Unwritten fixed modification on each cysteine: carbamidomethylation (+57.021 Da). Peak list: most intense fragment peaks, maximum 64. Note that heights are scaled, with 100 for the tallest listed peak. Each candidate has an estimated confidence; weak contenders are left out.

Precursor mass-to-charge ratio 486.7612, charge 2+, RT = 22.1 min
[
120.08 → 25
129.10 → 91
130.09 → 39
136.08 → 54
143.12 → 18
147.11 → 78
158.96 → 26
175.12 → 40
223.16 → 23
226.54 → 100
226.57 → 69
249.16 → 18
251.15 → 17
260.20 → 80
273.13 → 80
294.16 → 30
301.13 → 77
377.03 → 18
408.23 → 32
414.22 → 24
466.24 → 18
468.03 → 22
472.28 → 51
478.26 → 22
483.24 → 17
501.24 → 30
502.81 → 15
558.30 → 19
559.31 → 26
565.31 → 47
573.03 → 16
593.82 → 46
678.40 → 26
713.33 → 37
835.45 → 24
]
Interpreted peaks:
y1 +K 147.11
y2 +I 260.20
y4 +PD 472.28
y5 +S 559.31
y7 +YL 835.45
b2 +HY 301.13
b3 +L 414.22
b4 +S 501.24
b6 +PD 713.33
y1-H2O 129.10
y1-NH3 130.09
b4-H2O 483.24
a2 273.13
immonium Y 136.08
Ranked matches: {"HYLSPDIK": 0.99}
Precursor mass error: +0.2 ppm
Share of listed intensity explained: 52%

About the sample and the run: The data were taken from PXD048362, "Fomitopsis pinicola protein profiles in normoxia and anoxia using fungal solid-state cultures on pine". This sample is of Fomitopsis pinicola origin. The protein sample was treated with trypsin for digestion. Run on Orbitrap Exploris 480.